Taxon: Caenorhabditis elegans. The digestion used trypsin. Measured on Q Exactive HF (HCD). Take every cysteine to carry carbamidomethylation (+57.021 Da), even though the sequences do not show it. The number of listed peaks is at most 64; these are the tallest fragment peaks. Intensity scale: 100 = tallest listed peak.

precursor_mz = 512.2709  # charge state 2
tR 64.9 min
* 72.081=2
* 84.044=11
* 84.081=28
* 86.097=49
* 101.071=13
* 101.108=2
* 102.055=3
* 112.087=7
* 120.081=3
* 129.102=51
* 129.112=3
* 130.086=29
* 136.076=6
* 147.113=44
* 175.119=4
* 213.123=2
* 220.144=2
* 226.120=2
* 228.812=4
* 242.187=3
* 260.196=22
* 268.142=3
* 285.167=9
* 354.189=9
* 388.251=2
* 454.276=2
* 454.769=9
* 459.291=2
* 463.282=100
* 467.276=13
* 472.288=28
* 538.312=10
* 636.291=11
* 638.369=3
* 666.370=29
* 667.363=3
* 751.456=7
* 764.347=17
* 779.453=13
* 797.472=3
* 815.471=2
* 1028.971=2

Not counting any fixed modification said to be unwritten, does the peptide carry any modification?
Reportable modification: yes; phosphorylation on S3.

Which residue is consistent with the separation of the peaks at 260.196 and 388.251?
The interval measures 128.055 and matches glutamine (Q), residue mass 128.059.

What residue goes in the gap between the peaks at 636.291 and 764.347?
A gap of 128.056 fits glutamine (Q), residue mass 128.059.

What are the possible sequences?
RQS[Phospho]LAQLK [secure]

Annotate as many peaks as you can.
- 147.113: y1
- 260.196: y2
- 388.251: y3
- 459.291: y4
- 285.167: b2
- 636.291: b5
- 764.347: b6
- 129.102: y1-H2O
- 130.086: y1-NH3
- 242.187: y2-H2O
- 268.142: b2-NH3
- 354.189: b3-H3PO4
- 467.276: b4-H3PO4
- 538.312: b5-H3PO4
- 666.370: b6-H3PO4
- 779.453: b7-H3PO4
- 129.112: a1
- 463.282: parent-H3PO4²⁺
- 84.044: Imm-Q-NH3
- 84.081: Imm-K-NH3
- 86.097: Imm-L/I
- 101.071: Imm-Q
- 101.108: Imm-K
- 112.087: Imm-R-NH3

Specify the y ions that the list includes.
y1, y2, y3 and y4.